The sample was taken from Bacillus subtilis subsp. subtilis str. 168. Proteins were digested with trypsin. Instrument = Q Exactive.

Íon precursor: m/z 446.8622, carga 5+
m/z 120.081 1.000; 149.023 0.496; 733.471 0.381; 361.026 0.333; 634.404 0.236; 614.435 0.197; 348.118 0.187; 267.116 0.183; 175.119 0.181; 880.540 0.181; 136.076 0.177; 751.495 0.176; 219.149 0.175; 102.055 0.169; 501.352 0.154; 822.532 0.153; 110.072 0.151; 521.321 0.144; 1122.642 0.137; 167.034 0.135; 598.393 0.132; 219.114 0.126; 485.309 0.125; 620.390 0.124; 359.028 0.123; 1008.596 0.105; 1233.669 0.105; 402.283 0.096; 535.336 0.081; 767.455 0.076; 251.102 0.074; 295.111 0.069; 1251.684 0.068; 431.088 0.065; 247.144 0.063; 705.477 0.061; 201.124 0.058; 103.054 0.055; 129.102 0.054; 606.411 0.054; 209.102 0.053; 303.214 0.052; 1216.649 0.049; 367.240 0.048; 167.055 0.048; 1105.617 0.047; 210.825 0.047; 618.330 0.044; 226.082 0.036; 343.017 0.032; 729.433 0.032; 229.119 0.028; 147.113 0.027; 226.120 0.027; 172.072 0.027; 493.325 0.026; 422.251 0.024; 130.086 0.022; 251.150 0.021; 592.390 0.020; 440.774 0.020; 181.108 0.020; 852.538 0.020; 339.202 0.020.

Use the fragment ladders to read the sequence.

The neutral mass is 2229.275 Da for the 5+ precursor at m/z 446.8622.

y series | from C-terminus | start H2O + H+ (19.018):
y1 175.119: +156.101 = R
y2 303.214: +128.095 = K
y3 402.283: +99.069 = V
y4 501.352: +99.069 = V
y5 614.435: +113.083 = L/I
y6 751.495: +137.060 = H
y7 822.532: +71.037 = A
y? 1008.596: +186.064 = maybe W, or A + D, or E + G; order not shown
y? 1122.642: +114.046 = N
y? 1251.684: +129.042 = E
From the last y ion up to MH+: 978.60 = unidentified residues

Here is the b series, read from the N-terminus and starting from a proton (1.007):
b? 535.336: +534.329 = unidentified residues
b? 634.404: +99.068 = V
b? 733.471: +99.067 = V
b? 880.540: +147.069 = F

Across the two ladders, b 880.540 to the complement of y 1251.684: 99.07 = V

Together the steps give {534.329}VVFVEN{186.064}AHLVVKR, with each open stretch written as its mass. Each L may be isoleucine.

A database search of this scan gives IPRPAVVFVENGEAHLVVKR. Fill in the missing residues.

Gap 534.329 -> IPRPA (534.328)
Gap 186.064 -> GE (186.064)
Whole peptide: calculated 2229.275 Da, measured 2229.275.

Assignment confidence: near certain, 99%
Fragment annotation: 120.081 (imm(F)) | 733.471 (b7) | 634.404 (b6) | 614.435 (y5) | 175.119 (y1) | 880.540 (b8) | 751.495 (y6) | 219.149 (int(VF-CO)) | 102.055 (imm(E)) | 501.352 (y4) | 822.532 (y7) | 110.072 (imm(H)) | 521.321 (int(PRPAV)) | 1122.642 (y10) | 620.390 (int(PRPAVV)) | 1008.596 (y9) | 1233.669 (y11-H2O) | 402.283 (y3) | 535.336 (b5) | 1251.684 (y11) | 247.144 (int(VF)) | 705.477 (a7) | 201.124 (int(VE-CO)) | 606.411 (a6) | 209.102 (int(AH)) | 303.214 (y2) | 1105.617 (y10-NH3) | 229.119 (int(VE)) | 172.072 (int(NG)) | 422.251 (int(PRPA)) | 251.150 (int(HL)) | 440.774 (b8^2) | 181.108 (int(AH-CO))